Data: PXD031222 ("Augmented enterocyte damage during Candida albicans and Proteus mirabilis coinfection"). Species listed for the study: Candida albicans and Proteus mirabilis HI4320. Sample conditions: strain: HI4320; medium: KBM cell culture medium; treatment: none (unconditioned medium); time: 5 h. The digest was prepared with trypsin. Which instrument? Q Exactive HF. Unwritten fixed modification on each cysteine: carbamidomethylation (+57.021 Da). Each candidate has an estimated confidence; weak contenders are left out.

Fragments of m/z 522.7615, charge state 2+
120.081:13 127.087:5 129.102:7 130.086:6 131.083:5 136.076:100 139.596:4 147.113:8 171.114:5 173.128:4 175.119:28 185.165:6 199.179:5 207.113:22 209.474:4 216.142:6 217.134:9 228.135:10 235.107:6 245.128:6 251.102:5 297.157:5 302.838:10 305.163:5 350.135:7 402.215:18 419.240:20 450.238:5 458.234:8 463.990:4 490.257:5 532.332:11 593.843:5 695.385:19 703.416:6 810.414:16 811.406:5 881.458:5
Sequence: YADYLPFR (prob. 99%)
PTMs: none
Formula: C51H69N11O13
Calculated monoisotopic mass: 1043.5076 Da
Mass error: +0.8 ppm
Backbone bonds with an ion: 6 of 7
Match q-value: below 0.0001
Taxon: Proteus mirabilis
Order taken from the database: P6-F7
Assigned peaks: {"y1": 175.119, "y3": 419.240, "y4": 532.332, "y5": 695.385, "y6": 810.414, "y7": 881.458, "b2": 235.107, "b3": 350.135, "y2-NH3": 305.163, "y3-NH3": 402.215, "a2": 207.113, "internal PF-CO": 217.134, "internal PF": 245.128, "Imm-F": 120.081, "Imm-Y": 136.076}